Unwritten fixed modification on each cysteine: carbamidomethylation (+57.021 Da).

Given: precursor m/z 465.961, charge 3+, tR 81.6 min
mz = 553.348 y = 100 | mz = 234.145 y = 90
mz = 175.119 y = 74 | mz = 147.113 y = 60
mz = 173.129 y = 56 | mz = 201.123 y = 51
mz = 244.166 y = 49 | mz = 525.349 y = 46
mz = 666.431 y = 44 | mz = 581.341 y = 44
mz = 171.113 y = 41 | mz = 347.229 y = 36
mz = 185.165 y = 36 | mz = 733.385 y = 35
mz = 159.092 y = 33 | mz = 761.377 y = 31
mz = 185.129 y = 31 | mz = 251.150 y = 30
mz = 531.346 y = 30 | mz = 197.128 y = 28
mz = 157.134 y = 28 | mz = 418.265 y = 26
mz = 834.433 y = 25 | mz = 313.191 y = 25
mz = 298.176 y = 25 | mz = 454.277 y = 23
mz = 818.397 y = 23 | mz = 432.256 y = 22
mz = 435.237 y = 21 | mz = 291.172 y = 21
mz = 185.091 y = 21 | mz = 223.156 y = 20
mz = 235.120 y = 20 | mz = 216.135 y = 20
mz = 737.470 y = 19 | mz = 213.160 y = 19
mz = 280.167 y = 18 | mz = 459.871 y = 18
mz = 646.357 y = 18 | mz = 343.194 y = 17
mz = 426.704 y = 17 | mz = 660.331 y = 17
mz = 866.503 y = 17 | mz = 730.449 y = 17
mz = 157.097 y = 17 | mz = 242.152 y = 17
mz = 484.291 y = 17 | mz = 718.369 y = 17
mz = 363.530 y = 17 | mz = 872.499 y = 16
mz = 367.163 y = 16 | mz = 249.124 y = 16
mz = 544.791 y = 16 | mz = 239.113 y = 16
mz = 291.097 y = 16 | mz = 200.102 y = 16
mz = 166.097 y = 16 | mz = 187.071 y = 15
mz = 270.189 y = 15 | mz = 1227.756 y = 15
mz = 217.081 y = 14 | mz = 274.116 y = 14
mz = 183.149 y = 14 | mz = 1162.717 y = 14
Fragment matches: 147.113 -> y1; 175.119 -> b3-H2O^2; 201.123 -> y4-NH3^2; 216.135 -> y2-H2O; 234.145 -> y2; 270.189 -> b2; 347.229 -> y3; 418.265 -> y4; 454.277 -> b4; 525.349 -> a5; 531.346 -> y5; 553.348 -> b5; 666.431 -> b6; 730.449 -> y7; 737.470 -> b7; 1162.717 -> b11
Candidate: LRPSVLAQIAISK - very high
Mods: none
Chemical formula: C63H114N18O17
Theoretical neutral mass: 1394.8609 Da
Intensity explained: 38%
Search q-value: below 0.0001
From protein: Serine protein kinase (yeaG, Q1LGF4)
Protein's organism: Cupriavidus metallidurans
Measured neutral mass: 1394.861 Da
Stretches of unproven order: L1-R2, P3-S4

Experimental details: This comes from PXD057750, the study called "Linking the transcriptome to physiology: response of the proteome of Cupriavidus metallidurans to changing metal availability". The biological source of the sample is Cupriavidus metallidurans CH34. Sample details: medium: Tris-buffered mineral salt medium with sodium gluconate. Proteolysis: trypsin. Run on Orbitrap Exploris 480, fragmented with HCD.